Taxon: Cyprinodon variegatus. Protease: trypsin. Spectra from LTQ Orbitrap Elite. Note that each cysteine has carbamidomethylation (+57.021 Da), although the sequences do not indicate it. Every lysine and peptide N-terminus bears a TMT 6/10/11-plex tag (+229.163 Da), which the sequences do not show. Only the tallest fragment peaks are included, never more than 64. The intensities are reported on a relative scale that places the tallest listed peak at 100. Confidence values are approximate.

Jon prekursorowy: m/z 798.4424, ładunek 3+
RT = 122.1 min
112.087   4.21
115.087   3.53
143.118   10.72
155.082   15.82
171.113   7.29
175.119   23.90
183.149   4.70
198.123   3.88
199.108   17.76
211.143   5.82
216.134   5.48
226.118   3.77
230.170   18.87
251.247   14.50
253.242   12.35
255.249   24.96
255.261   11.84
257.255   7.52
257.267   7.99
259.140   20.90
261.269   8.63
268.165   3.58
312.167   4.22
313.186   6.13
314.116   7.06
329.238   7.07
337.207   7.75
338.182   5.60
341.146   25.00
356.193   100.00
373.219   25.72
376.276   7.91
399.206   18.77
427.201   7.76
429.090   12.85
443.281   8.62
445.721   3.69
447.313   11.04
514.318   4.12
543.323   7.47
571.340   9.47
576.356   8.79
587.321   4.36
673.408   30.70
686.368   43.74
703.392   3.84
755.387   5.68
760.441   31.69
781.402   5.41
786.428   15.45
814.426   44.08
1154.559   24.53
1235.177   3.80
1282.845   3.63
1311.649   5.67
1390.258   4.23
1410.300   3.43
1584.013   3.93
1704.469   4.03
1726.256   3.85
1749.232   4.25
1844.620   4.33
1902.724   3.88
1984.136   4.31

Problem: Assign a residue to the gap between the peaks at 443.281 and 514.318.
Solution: Peak-to-peak difference 71.037; matches alanine (A), residue mass 71.037.

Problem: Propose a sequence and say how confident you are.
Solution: VNAGDQPGADVGPLISPEAK
Estimated confidence: 0.99

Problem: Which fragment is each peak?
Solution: 376.276 (y1) | 447.313 (y2) | 576.356 (y3) | 673.408 (y4) | 337.207 (y4^2) | 760.441 (y5) | 329.238 (b1) | 443.281 (b2) | 514.318 (b3) | 571.340 (b4) | 686.368 (b5) | 814.426 (b6) | 1154.559 (b10) | 786.428 (a6) | 226.118 (int. PGA) | 268.165 (int. GPL) | 341.146 (int. DQP) | 230.170 (cleaved tag)

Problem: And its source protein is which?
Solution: Methylmalonate-semialdehyde/malonate-semialdehyde dehydrogenase [acylating], mitochondrial (ALDH6A1, A0A3Q2D4R0), residues 291 to 310.

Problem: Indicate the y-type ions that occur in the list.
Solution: y1, y2, y3, y4 and y5.

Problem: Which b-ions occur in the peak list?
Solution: b1, b2, b3, b4, b5, b6 and b10.

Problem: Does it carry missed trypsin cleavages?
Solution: No missed sites.